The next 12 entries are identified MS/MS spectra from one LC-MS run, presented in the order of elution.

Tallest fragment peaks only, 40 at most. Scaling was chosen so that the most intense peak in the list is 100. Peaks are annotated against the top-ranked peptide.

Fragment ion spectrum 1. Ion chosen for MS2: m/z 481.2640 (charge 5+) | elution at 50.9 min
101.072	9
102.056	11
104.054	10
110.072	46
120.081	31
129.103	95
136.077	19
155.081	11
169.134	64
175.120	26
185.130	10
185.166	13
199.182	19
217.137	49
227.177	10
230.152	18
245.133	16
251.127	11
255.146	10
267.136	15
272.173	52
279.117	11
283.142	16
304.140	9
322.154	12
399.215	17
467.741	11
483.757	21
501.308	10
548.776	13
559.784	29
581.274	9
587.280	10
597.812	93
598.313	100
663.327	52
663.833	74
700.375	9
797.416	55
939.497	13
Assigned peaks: 101.07 -> Q immonium, 102.06 -> E immonium, 110.07 -> H immonium, 175.12 -> y1, 230.15 -> b2, 255.15 -> y2-17, 272.17 -> y2, 283.14 -> int(PGQ), 304.14 -> int(PSH-18), 322.15 -> int(PSH), 399.22 -> y7(2+), 467.74 -> y8(2+), 559.78 -> y10(2+), 587.28 -> y5, 797.42 -> y7
Match: TKPGQVSGKDGLLPSHPLADEPR with an M+3 precursor
Probability: 90%
Backbone bonds with an ion: 7 of 22
Observed mass: 2401.284 Da (M+3 peak)
Order not fixed by the main ion series: T1-K2, P3-L13, P14-S15, P17-L18, A19-E21

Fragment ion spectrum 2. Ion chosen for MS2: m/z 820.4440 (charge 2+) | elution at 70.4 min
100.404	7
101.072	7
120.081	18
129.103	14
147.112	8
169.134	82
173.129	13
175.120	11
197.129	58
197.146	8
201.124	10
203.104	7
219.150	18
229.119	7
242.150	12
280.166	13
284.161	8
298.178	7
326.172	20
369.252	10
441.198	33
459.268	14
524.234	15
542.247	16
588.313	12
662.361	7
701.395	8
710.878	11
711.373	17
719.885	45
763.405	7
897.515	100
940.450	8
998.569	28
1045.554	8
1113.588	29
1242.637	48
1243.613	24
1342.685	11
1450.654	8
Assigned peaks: 169.13 -> int(PV-28), 173.13 -> a2, 175.12 -> y1, 197.13 -> int(PV), 201.12 -> b2, 229.12 -> int(VE), 280.17 -> b3-18, 284.16 -> int(SPV), 298.18 -> b3, 326.17 -> int(PVE), 441.20 -> int(PVED), 459.27 -> y4, 542.25 -> int(PVEDT), 588.31 -> y5, 701.40 -> y6, 710.88 -> y13-18(2+), 711.37 -> y13-17(2+), 719.89 -> y13(2+), 763.41 -> y14(2+), 897.52 -> y8, 998.57 -> y9, 1113.59 -> y10, 1242.64 -> y11
Match: ISPVEDTPVIENGIR with an M+1 precursor
Probability: 99%
Backbone bonds with an ion: 11 of 14
Observed mass: 1638.873 Da (M+1 peak)
Order not fixed by the main ion series: P8-V9, N12-I14

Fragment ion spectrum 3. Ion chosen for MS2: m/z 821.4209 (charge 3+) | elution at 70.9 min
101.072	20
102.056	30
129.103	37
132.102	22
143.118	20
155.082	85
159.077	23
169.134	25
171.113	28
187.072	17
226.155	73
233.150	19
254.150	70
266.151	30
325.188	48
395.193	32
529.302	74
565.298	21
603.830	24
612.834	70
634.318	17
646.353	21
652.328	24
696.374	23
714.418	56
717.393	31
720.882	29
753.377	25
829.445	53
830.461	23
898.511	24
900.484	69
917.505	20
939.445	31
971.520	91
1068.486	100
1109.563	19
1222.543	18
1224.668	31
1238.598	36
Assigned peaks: 102.06 -> E immonium, 132.10 -> y1, 143.12 -> a2, 155.08 -> int(PG), 159.08 -> int(TG), 171.11 -> b2, 187.07 -> int(EG), 226.16 -> int(KP), 233.15 -> y2, 254.15 -> int(PGV), 266.15 -> int(APP), 325.19 -> int(PGVA), 395.19 -> int(PPAE), 529.30 -> y6, 565.30 -> b6, 603.83 -> y14-18(2+), 612.83 -> y14(2+), 714.42 -> y8, 829.45 -> y9, 900.48 -> y10, 971.52 -> y11, 1109.56 -> b12, 1224.67 -> y14, 1238.60 -> b13
Match: VAPPAEGSITGEEPGVAADGKPAAGTL
Probability: 90%
Backbone bonds with an ion: 11 of 26
Observed mass: 2461.241 Da
Order not fixed by the main ion series: V1-A2, P3-E6, G7-E12, P14-V16, G20-K21, P22-G25

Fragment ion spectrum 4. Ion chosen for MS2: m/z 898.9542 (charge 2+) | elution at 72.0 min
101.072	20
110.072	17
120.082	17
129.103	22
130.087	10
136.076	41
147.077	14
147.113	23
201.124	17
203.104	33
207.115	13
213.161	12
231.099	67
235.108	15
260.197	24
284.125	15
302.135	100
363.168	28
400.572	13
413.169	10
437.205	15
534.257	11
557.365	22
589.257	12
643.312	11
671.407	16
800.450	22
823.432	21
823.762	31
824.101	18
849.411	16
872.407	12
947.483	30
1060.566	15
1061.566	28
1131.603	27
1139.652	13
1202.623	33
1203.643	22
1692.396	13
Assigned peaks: 101.07 -> Q immonium, 129.10 -> y1-18, 130.09 -> y1-17, 136.08 -> Y immonium, 147.11 -> y1, 201.12 -> int(SL), 203.10 -> a2, 231.10 -> b2, 235.11 -> int(AY), 260.20 -> y2, 284.13 -> b3-18, 302.14 -> b3, 363.17 -> int(AYQ), 557.37 -> y5, 671.41 -> y6, 800.45 -> y7, 947.48 -> y8, 1060.57 -> y9, 1061.57 -> y9 M+1, 1131.60 -> y10
Match: TEAYQAALM[Oxidation]ENPSLIK with an M+2 precursor
Probability: 99%
Backbone bonds with an ion: 10 of 15
Observed mass: 1795.894 Da (M+2 peak)
Order not fixed by the main ion series: T1-E2, Y4-A6, P12-L14

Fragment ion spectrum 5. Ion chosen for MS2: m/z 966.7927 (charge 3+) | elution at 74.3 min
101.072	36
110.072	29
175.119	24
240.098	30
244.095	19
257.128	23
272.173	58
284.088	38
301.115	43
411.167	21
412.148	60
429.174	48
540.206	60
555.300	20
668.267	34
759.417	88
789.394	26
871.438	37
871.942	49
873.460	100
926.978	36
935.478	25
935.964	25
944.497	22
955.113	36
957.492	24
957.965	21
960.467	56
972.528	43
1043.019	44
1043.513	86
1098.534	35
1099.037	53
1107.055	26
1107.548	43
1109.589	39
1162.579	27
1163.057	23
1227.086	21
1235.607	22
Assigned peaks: 101.07 -> a1, 110.07 -> H immonium, 175.12 -> y1, 244.10 -> int(DQ), 257.13 -> int(QQ), 272.17 -> y2, 284.09 -> b3-17, 301.12 -> b3, 411.17 -> b4-18, 412.15 -> b4-17, 429.17 -> b4, 540.21 -> b5-17, 555.30 -> y9(2+), 668.27 -> b6-17, 759.42 -> y6, 789.39 -> y13-17(2+), 871.44 -> y14(2+), 871.94 -> y14(2+) M+1, 873.46 -> y7, 972.53 -> y8, 1043.02 -> y17(2+), 1043.51 -> y17(2+) M+1, 1098.53 -> y18-17(2+), 1099.04 -> y18-17(2+) M+1, 1109.59 -> y9
Match: QGDQQQQSQQFQEDLHVNPNYIPR with an M+1 precursor
Probability: 95%
Backbone bonds with an ion: 10 of 23
Observed mass: 2897.356 Da (M+1 peak)
Order not fixed by the main ion series: Q1-D3, S8-Q10, F11-L15, P19-I22

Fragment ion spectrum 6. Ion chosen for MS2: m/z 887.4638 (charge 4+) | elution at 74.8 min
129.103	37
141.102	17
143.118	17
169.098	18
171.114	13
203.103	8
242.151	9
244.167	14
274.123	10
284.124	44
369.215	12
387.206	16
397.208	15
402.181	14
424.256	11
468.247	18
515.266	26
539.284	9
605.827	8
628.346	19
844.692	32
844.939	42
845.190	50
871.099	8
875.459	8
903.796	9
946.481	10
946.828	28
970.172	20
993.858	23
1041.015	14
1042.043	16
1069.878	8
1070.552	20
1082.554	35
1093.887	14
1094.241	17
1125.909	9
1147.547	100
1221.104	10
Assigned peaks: 129.10 -> y1-18, 143.12 -> a2, 171.11 -> b2, 244.17 -> y2, 284.12 -> int(PAD), 397.21 -> int(PADL), 468.25 -> int(PADLA), 539.28 -> int(PADLAA), 605.83 -> y11(2+), 844.69 -> y34(4+), 844.94 -> y34(4+) M+1, 845.19 -> y34(4+) M+2, 903.80 -> y26(3+), 946.48 -> y28(3+), 970.17 -> y29(3+), 993.86 -> y30(3+), 1041.02 -> y19(2+), 1069.88 -> y32(3+), 1082.55 -> y10, 1125.91 -> y34(3+)
Match: VAPADLAAGAVGLSSGKPETVDTEVKPSQNPEVSPK with an M+1 precursor
Probability: 90%
Backbone bonds with an ion: 10 of 35
Observed mass: 3545.826 Da (M+1 peak)
Order not fixed by the main ion series: V1-A2, P3-A4, D5-L6, G9-A10, V11-K17, P18-V25, P27-S34, P35-K36

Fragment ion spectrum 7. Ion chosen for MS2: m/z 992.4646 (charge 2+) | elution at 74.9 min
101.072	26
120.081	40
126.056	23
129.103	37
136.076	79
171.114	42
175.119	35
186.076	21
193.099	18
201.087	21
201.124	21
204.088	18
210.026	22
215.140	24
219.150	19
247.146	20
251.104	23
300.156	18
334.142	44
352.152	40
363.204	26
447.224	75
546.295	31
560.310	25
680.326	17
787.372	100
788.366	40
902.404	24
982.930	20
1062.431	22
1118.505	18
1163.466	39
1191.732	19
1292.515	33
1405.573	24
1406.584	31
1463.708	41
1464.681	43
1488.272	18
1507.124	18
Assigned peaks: 136.08 -> Y immonium, 175.12 -> y1, 215.14 -> int(TL), 251.10 -> b2, 334.14 -> b3-18, 352.15 -> b3, 560.31 -> b5-18, 787.37 -> y7, 902.40 -> y8, 1062.43 -> y9, 1292.52 -> y11
Match: SYTLLLETC[Carbamidomethyl]DPENNSAR with an M+1 precursor
Probability: 99%
Backbone bonds with an ion: 7 of 16
Observed mass: 1982.915 Da (M+1 peak)
Order not fixed by the main ion series: S1-Y2, E7-T8, P11-A16

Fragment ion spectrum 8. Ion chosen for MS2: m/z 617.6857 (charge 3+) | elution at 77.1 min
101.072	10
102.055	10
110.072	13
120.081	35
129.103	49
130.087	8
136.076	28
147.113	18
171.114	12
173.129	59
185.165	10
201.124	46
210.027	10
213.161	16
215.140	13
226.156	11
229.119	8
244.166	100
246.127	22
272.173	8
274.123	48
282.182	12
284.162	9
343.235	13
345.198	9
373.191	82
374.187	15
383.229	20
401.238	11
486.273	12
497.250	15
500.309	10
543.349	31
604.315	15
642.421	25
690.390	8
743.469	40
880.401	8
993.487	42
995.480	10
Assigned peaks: 129.10 -> y1-18, 130.09 -> y1-17, 136.08 -> Y immonium, 147.11 -> y1, 171.11 -> b2, 226.16 -> y2-18, 244.17 -> y2, 343.24 -> y3, 401.24 -> int(TVTV), 497.25 -> b9(2+), 543.35 -> y5, 604.32 -> b11(2+), 642.42 -> y6, 690.39 -> b6, 743.47 -> y7, 993.49 -> b9
Match: IGIKDYSTDITVTVVPK with an M+2 precursor
Probability: 99%
Backbone bonds with an ion: 9 of 16
Observed mass: 1850.035 Da (M+2 peak)
Order not fixed by the main ion series: I1-G2, I3-Y6, S7-D9, T13-V14

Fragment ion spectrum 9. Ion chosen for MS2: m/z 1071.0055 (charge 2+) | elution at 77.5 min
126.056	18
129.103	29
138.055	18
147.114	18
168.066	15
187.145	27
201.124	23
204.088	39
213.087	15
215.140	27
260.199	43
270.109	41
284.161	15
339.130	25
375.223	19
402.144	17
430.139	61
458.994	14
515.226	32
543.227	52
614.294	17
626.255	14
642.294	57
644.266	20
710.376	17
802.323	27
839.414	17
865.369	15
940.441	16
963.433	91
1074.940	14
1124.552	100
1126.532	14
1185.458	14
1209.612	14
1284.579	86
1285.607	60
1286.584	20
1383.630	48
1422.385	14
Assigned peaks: 129.10 -> y1-18, 147.11 -> y1, 187.15 -> a2, 213.09 -> int(PD), 215.14 -> b2, 260.20 -> y2, 270.11 -> int(PDG), 375.22 -> y3, 430.14 -> int(PDGC[Carbamidomethyl]), 543.23 -> int(PDGC[Carbamidomethyl]I), 626.26 -> b6-18, 642.29 -> int(PDGC[Carbamidomethyl]IV), 644.27 -> b6, 710.38 -> y6, 839.41 -> y7, 963.43 -> y17(2+), 1124.55 -> y10, 1284.58 -> y11, 1383.63 -> y12
Match: LTPDGC[Carbamidomethyl]IVC[Carbamidomethyl]PSTESTFDLK with an M+1 precursor
Probability: 99%
Backbone bonds with an ion: 10 of 18
Observed mass: 2139.996 Da (M+1 peak)
Order not fixed by the main ion series: L1-T2, P3-C6, P10-T12, S14-F16

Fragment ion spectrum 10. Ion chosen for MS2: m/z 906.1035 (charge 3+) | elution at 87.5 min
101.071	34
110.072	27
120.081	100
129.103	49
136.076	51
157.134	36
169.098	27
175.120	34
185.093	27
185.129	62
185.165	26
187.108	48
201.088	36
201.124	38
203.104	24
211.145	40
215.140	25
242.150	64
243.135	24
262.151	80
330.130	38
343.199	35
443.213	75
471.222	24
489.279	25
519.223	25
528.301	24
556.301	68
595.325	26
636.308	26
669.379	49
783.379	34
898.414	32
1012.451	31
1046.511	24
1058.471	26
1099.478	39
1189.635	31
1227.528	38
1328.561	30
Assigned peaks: 101.07 -> Q immonium, 120.08 -> F immonium, 157.13 -> a2, 169.10 -> int(VS-18), 175.12 -> y1, 185.09 -> int(TT-18), 185.13 -> b2, 187.11 -> int(VS), 201.09 -> int(AE), 201.12 -> int(VT), 203.10 -> int(TT), 215.14 -> int(EL-28), 243.14 -> int(EL), 262.15 -> y2, 330.13 -> int(AEE), 443.21 -> b4, 489.28 -> y4, 528.30 -> a5, 556.30 -> b5, 636.31 -> y5, 669.38 -> b6, 783.38 -> y6, 898.41 -> y7, 1012.45 -> y8, 1099.48 -> y9, 1227.53 -> y11
Match: IAEELIFGAENVTTGASNDFM[Oxidation]QVSR with an M+1 precursor
Probability: 95%
Backbone bonds with an ion: 13 of 24
Observed mass: 2715.289 Da (M+1 peak)
Order not fixed by the main ion series: I1-A2, F7-T14, G15-A16, Q22-V23

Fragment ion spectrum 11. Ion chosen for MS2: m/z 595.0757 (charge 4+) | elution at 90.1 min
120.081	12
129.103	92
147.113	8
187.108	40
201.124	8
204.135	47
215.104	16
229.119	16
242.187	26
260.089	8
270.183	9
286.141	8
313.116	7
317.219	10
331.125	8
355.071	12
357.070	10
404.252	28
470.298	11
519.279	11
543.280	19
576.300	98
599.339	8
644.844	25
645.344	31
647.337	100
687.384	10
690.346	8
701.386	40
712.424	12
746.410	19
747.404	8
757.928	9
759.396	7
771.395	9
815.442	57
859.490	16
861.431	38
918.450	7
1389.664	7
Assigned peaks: 120.08 -> F immonium, 129.10 -> y1-18, 147.11 -> y1, 187.11 -> y2-17, 201.12 -> int(SI), 204.14 -> y2, 215.10 -> int(DV), 229.12 -> int(LD), 242.19 -> b2, 260.09 -> int(GDS), 286.14 -> int(GDL), 317.22 -> y3, 331.13 -> int(AGDS), 404.25 -> y4, 470.30 -> b4, 519.28 -> y5, 576.30 -> y6, 599.34 -> b5, 644.84 -> b11(2+), 645.34 -> b11(2+) M+1, 647.34 -> y7, 701.39 -> b12(2+), 712.42 -> b6, 746.41 -> y8, 757.93 -> b13(2+), 815.44 -> b14(2+), 859.49 -> b7, 861.43 -> y9
Match: LKLDELFKEGDLIDVAGDSIGK with an M+2 precursor
Probability: 99%
Backbone bonds with an ion: 16 of 21
Observed mass: 2376.274 Da (M+2 peak)
Order not fixed by the main ion series: L1-K2, L3-D4, K8-D11

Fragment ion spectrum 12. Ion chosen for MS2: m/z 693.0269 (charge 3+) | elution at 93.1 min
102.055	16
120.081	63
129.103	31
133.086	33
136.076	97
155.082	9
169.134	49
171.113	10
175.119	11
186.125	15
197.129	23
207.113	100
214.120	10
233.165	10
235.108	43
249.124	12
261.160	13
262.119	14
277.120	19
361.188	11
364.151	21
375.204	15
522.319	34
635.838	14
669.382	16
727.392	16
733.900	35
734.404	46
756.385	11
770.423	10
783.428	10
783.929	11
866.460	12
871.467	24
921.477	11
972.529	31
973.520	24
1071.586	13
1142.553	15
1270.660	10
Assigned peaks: 102.06 -> E immonium, 120.08 -> F immonium, 129.10 -> y1-18, 136.08 -> Y immonium, 169.13 -> int(VP-28), 197.13 -> int(VP), 207.11 -> a2, 233.17 -> int(IF-28), 235.11 -> b2, 249.12 -> int(FT), 261.16 -> int(IF), 277.12 -> int(EF), 364.15 -> b3, 635.84 -> y10(2+), 733.90 -> y12(2+), 734.40 -> y12(2+) M+1, 783.43 -> y13(2+), 783.93 -> y13(2+) M+1, 866.46 -> y7, 921.48 -> y15(2+), 1142.55 -> y9, 1270.66 -> y10
Match: AYEFVPVKEFTEIFQTK with an M+1 precursor
Probability: 85%
Could also be: anything else (15%)
Backbone bonds with an ion: 7 of 16
Observed mass: 2076.059 Da (M+1 peak)
Order not fixed by the main ion series: A1-Y2, P6-V7, E9-F10, T11-K17

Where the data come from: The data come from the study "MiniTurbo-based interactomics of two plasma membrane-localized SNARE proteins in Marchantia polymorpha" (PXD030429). In terms of species, the sample is from Marchantia polymorpha. Streptavidin or Myc-Trap pulldown, on-bead trypsin digestion, stage-tip desalting; nanoLC C18 (EASY-nLC) coupled to Q Exactive (Plus), DDA Top10/Top15 HCD. Proteolysis was carried out with trypsin. Precursors were fragmented using HCD; instrument: Q Exactive.